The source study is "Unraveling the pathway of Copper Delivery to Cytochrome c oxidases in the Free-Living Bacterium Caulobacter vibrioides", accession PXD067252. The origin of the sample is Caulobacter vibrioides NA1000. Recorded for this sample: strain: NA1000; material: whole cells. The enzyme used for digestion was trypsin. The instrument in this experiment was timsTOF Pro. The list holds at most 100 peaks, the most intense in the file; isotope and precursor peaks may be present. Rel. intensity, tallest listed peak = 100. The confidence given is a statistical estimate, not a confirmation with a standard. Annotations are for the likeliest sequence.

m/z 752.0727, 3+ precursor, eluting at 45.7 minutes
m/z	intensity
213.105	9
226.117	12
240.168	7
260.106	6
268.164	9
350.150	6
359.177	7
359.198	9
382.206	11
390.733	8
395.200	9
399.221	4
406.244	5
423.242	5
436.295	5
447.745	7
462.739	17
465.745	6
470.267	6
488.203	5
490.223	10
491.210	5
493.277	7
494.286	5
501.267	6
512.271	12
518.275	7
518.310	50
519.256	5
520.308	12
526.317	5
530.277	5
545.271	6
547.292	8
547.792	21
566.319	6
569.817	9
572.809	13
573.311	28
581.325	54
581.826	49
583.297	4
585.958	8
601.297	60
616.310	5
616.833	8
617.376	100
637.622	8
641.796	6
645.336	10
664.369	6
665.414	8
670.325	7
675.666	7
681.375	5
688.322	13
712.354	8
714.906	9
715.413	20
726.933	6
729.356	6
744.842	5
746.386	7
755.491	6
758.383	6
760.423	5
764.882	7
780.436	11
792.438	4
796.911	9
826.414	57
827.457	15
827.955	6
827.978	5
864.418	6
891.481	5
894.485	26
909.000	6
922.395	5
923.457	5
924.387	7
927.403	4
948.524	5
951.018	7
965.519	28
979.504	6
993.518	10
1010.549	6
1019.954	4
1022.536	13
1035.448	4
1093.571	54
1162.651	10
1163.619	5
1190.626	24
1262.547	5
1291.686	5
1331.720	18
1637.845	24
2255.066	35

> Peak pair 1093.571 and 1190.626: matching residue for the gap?
Gap 97.055: proline (P), residue mass 97.053.

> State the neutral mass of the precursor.
From (m/z − 1.00728) × 3 we get 2253.196 Da.

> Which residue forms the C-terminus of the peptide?
Residue: arginine (R).

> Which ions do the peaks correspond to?
y4 (518.310) | y5 +V (617.376) | y6 +Y (780.436) | y7 +N (894.485) | y7^2 (447.745) | y8 +A (965.519) | y10^2 +PV (581.325) | y13^2 +PVA (714.906) | y15^2 +PQ (827.457) | y17^2 +EL (948.524) | b3 +AMG (260.106) | b4 +V (359.177) | b6 +EL (601.297) | b8 +PQ (826.414) | b9 +P (923.457) | b10 +V (1022.536) | b11 +A (1093.571) | b12 +P (1190.626) | b16 (1637.845) | y6-NH3^2 (382.206) | y10-NH3^2 (572.809) | b6-H2O (583.297) | a6 (573.311) | int(PQ) (226.117) | int(PVA) (268.164) | int(GVEL) (399.221) | int(PQPVA) (493.277) | int(PVANY) (545.271) | y10^2 iso1 (581.826) | y15^2 iso1 (827.955)

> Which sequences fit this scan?
AMGVELPQPVAPVANYVPFVR
Assignment confidence: 99%
Runners-up: none found

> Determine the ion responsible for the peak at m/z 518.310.
m/z 518.310, ion y4, the last 4 residues (PFVR), charge 1+.

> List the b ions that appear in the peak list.
b3, b4, b6, b8, b9, b10, b11, b12 and b16.